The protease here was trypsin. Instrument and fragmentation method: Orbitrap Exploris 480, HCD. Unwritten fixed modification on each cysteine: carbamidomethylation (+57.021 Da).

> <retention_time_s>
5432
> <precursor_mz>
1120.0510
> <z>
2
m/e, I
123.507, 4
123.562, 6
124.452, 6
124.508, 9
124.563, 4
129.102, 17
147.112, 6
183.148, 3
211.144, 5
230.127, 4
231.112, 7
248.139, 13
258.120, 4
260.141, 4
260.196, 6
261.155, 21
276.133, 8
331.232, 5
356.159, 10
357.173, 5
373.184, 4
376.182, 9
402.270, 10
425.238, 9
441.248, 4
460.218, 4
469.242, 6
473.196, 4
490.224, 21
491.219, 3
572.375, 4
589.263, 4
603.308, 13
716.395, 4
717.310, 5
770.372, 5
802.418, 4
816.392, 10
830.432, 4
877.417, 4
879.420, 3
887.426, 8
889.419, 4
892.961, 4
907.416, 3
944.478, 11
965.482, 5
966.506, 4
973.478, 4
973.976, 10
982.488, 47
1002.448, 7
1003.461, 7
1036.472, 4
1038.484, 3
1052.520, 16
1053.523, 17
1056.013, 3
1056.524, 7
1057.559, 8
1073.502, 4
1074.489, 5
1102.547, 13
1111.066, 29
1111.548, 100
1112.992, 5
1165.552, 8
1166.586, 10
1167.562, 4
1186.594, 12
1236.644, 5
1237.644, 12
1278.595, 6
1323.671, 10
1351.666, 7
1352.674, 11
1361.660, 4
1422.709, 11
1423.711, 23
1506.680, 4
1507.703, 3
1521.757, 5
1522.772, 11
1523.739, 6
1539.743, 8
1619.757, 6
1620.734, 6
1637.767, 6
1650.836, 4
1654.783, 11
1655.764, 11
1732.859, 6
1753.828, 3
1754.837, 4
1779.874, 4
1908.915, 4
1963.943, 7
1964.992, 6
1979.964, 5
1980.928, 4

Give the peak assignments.
147.112: y1 +K
261.155: y2 +N
376.182: y3 +D
490.224: y4 +N
603.308: y5 +L
716.395: y6 +L
830.432: y7 +N
944.478: y8 +N
1057.559: y9 +I
1186.594: y10 +E
1323.671: y11 +H
1539.743: y13 +SE
770.372: y13++
1753.828: y15 +VD
877.417: y15++
982.488: y17++ +PL
1056.013: y18++ +F
276.133: b2 +QF
373.184: b3 +P
129.102: y1-H2O
473.196: y4-NH3
973.478: y17-H2O++
973.976: y17-NH3++
258.120: b2-H2O
356.159: b3-NH3
469.242: b4-NH3
1036.472: b9-NH3
1278.595: b11-NH3
1506.680: b13-NH3
1619.757: b14-NH3
1732.859: b15-NH3
1038.484: b18-NH3++
248.139: a2
1111.548: prec-NH3++
183.148: PL-CO internal
211.144: PL internal
357.173: EIN internal
425.238: PLVD internal
1056.524: y18++ M+1
1754.837: y15 M+1

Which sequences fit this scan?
{"QFPLVDSEHEINNLLNDNK": 0.99}
Probable second peptide in the scan: MKAEEQVADAISYDDAVAALK/2 at m/z 1119.55, with b2 260.141, y2 260.196, y3 331.232, y4 402.270, b4 460.218, y6 572.375, b5 589.263, b7 816.392, b8 887.426, b9 1002.448, y10 1052.520, y12 1236.644, y13 1351.666, y14 1422.709